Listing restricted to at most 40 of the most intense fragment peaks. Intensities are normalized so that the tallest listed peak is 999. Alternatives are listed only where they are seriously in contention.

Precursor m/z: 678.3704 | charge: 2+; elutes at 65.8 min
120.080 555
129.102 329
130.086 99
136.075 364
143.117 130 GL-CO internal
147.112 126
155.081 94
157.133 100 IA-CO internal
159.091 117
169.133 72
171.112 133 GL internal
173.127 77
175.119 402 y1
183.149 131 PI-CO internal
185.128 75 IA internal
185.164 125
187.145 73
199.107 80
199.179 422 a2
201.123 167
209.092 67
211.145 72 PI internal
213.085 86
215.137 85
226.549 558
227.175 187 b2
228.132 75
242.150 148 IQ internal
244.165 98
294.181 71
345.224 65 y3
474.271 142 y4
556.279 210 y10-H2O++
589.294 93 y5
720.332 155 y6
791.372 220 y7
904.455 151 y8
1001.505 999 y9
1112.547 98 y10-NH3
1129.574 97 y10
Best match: LIQPIAMDEGLR - 99%
Modifications: none
Molecular formula: C59H102N16O18S
Bonds covered: 9 of 11
Stretches of unproven order: G10-L11

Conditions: The sample: material: tomb wall material. The peptides come from proteins digested with trypsin. Instrument used: Orbitrap Exploris 480.